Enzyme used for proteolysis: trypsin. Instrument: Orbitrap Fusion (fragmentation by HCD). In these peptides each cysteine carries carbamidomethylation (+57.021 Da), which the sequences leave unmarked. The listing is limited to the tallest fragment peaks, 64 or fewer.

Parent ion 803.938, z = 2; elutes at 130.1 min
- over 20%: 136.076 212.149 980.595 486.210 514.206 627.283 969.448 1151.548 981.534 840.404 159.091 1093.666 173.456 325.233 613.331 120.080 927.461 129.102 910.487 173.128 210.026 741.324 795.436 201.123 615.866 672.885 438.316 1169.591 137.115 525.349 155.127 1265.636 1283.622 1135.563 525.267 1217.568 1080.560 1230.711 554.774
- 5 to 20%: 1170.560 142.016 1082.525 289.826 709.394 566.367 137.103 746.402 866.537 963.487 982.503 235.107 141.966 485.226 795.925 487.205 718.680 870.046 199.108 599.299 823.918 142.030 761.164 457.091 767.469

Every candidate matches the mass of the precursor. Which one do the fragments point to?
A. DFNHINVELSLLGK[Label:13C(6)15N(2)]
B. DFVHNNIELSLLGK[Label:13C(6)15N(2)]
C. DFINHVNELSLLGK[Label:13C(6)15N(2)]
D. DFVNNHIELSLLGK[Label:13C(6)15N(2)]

Option A.

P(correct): 99%
Fragment matches: 120.08 = imm F, 137.12 = y1-H2O, 155.13 = y1, 173.13 = internal-LS-CO, 201.12 = internal-LS, 212.15 = y2, 235.11 = a2, 325.23 = y3, 438.32 = y4, 485.23 = b8 2+, 486.21 = a4, 514.21 = b4, 525.35 = y5, 615.87 = y11 2+, 627.28 = b5, 672.89 = y12 2+, 741.32 = b6, 767.47 = y7, 795.44 = p-NH3 2+, 840.40 = b7, 866.54 = y8, 969.45 = b8, 980.60 = y9, 1082.53 = b9, 1093.67 = y10, 1151.55 = b10-H2O, 1230.71 = y11, 1265.64 = b11-NH3